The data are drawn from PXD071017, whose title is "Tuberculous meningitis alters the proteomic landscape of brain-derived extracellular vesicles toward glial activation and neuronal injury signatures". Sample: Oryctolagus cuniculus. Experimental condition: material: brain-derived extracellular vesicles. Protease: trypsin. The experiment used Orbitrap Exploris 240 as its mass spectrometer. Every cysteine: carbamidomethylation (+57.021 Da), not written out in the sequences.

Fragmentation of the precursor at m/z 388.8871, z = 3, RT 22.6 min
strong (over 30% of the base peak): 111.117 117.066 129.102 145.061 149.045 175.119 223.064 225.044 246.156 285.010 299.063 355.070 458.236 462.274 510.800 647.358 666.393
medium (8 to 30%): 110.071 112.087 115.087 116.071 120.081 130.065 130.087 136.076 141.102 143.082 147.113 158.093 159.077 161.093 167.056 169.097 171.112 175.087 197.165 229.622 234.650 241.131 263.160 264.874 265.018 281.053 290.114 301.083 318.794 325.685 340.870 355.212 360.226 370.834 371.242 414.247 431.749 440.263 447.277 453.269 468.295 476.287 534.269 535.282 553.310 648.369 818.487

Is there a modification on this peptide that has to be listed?
None to report.

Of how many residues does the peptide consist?
Residues: 11.

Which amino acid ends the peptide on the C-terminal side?
It is arginine (R).

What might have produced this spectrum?
  GSPTRPTPPVR (0.99)

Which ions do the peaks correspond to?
{"imm R-NH3": 112.09, "a2": 117.07, "b2": 145.06, "y1-NH3": 158.09, "y1": 175.12, "y4++": 234.65, "b5-H2O++": 241.13, "y9+++": 340.87, "PTR internal": 355.21, "y3": 371.24, "y8-H2O++": 453.27, "y8++": 462.27, "y4": 468.30, "y9++": 510.80, "PTRPT internal": 553.31, "y6": 666.39}